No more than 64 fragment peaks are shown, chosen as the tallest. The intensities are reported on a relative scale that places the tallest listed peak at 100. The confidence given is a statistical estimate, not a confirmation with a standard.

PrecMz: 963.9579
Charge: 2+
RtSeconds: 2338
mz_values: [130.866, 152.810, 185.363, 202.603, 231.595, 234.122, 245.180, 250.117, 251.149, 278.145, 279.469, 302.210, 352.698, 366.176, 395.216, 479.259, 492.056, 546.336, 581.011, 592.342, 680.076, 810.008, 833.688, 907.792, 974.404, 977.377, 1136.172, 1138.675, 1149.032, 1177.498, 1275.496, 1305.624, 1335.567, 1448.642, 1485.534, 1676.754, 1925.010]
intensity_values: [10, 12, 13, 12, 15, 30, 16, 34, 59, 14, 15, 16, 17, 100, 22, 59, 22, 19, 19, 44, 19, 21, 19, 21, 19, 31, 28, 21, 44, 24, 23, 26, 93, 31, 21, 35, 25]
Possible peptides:
1. IHDLISATVENDENNDK (confidence 0.90)
Chemical formula: C79H127N23O33
Theoretical neutral mass: 1925.8967 Da
Explained intensity: 45%
Source protein: UvrABC system protein B (uvrB, P67424)
Position in protein: 596-612
Neutral mass: 1925.901 Da
Ions assigned: y8 at 977.377, y10 +TV at 1177.498, y12 +SA at 1335.567, y13 +I at 1448.642, y15 +DL at 1676.754, b2 +IH at 251.149, b3 +D at 366.176, b4 +L at 479.259, b5 +I at 592.342

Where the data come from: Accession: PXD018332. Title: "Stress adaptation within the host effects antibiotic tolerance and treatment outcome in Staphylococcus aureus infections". Species sampled: Staphylococcus aureus. Sample conditions: extract: insoluble protein fraction, trypsin digest. The protease here was trypsin. Measurements were performed with Q Exactive as the instrument.